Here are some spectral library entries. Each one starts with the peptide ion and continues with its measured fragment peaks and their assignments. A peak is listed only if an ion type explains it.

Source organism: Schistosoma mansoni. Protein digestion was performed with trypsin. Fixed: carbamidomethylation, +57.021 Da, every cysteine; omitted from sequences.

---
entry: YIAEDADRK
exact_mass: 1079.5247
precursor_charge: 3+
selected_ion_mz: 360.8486
mz: [136.08, 86.10, 84.08, 102.06, 604.30, 129.10, 84.04, 173.09, 249.16, 489.28, 715.34, 303.21, 804.38, 147.11, 733.35, 201.09, 130.09, 157.13, 418.24, 185.13, 112.09, 88.04, 187.07, 159.08, 286.19, 316.11, 101.11, 277.15]
rel: [1000, 755, 384, 266, 266, 260, 234, 227, 203, 180, 171, 156, 115, 113, 104, 89, 89, 73, 52, 44, 38, 35, 35, 28, 25, 22, 22, 20]
assignment: ["immonium Y", "immonium L/I", "immonium K-17", "immonium E", "y5", "y1-18", "immonium E-18", "AE-28 internal", "a2", "y4", "y6-18", "y2", "y7", "y1", "y6", "AE internal", "y1-17", "IA-28 internal", "y3", "IA internal", "immonium R-17", "immonium D", "DA internal", "DA-28 internal", "y2-17", "AED internal", "immonium K", "b2"]
Conf.: 0.99

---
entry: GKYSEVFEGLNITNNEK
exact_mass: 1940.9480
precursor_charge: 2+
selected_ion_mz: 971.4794
mz: [147.11, 605.29, 1002.51, 1278.62, 136.07, 186.12, 565.27, 1131.57, 504.24, 718.37, 331.17]
rel: [1000, 546, 423, 411, 405, 385, 232, 221, 208, 169, 162]
assignment: ["y1", "y5", "y9", "y11", "immonium Y", "b2", "b5", "y10", "y4", "y6", "b3-18"]
Conf.: 0.99

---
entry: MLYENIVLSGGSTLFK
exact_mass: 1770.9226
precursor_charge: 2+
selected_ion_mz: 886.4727
mz: [136.08, 217.14, 1008.57, 796.42, 245.13, 909.50, 407.16, 709.39, 294.18, 293.11, 129.10, 147.11, 407.27, 244.09, 265.12, 520.24, 228.13, 357.18, 201.12, 508.31, 130.09, 215.14, 200.14, 1121.65, 652.37, 408.20, 327.20, 764.37, 277.15, 187.14, 197.13, 213.16, 651.28, 1235.68, 595.34]
rel: [1000, 958, 785, 726, 723, 721, 422, 373, 363, 348, 290, 229, 191, 189, 184, 183, 178, 172, 169, 160, 147, 138, 137, 132, 130, 127, 121, 120, 117, 116, 91, 91, 89, 88, 83]
assignment: ["immonium Y", "a2", "y10", "y8", "b2", "y9", "YEN internal", "y7", "y2", "YE internal", "y1-18", "y1", "y3", "EN internal", "YE-28 internal", "LYEN internal", "NI internal", "ENI internal", "LS internal", "y4", "y1-17", "TL internal", "NI-28 internal", "y11", "y6", "b3", "NIV internal", "b6", "y2-17", "TL-28 internal", "TL-18 internal", "IV internal", "b5", "y12", "y5"]
Conf.: 0.99

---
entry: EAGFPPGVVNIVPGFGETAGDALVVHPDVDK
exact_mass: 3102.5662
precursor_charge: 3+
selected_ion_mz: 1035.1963
mz: [573.29, 1923.93, 710.34, 1264.66, 809.41, 564.31, 1092.60, 351.20, 908.48, 692.34, 488.21, 359.17, 1436.75, 1021.57, 258.11, 1207.62, 580.35, 427.18, 1335.69, 327.20, 755.37, 361.21, 476.23, 262.14, 467.26, 589.26, 302.15, 252.13, 1905.93, 968.48, 1419.69]
rel: [1000, 744, 544, 510, 346, 329, 322, 320, 313, 276, 256, 209, 202, 169, 162, 153, 136, 130, 122, 113, 97, 92, 85, 84, 83, 81, 81, 78, 78, 78, 76]
assignment: ["y5", "y19", "y6", "y12", "y7", "PPGVVN internal", "y10", "PPGV internal", "y8", "y6-18", "PGFGE internal", "PGFG internal", "y14", "y9", "b3", "y11", "PGVVNI internal", "PDVD internal", "y13", "VNI internal", "b8", "y3", "y4", "y2", "PGVVN internal", "PGFGET internal", "GFP internal", "PPG internal", "y19-18", "b10", "y14-17"]
Conf.: 0.99

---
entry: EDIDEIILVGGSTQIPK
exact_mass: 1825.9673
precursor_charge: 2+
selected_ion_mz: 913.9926
mz: [244.16, 358.16, 245.08, 787.43, 602.23, 715.31, 473.19, 999.59, 886.50, 471.25, 455.18, 129.10, 584.22, 229.12, 340.15, 147.11, 828.40, 1112.67, 201.12, 730.41, 697.30, 227.18, 243.13, 357.25, 130.09, 227.07, 226.15, 574.23, 202.08, 230.11, 217.08, 374.17]
rel: [1000, 938, 912, 854, 654, 524, 455, 424, 410, 384, 378, 346, 315, 294, 284, 273, 257, 242, 235, 207, 186, 183, 169, 161, 149, 149, 146, 132, 131, 124, 123, 121]
assignment: ["y2", "b3", "b2", "y8", "b5", "b6", "b4", "y10", "y9", "IDEI internal", "b4-18", "y1-18", "b5-18", "DI internal", "b3-18", "y1", "b7", "y11", "DI-28 internal", "y7", "b6-18", "II internal", "EI internal", "y3", "y1-17", "b2-18", "y2-18", "a5", "GGS internal", "TQ internal", "a2", "GSTQ internal"]
Conf.: 0.99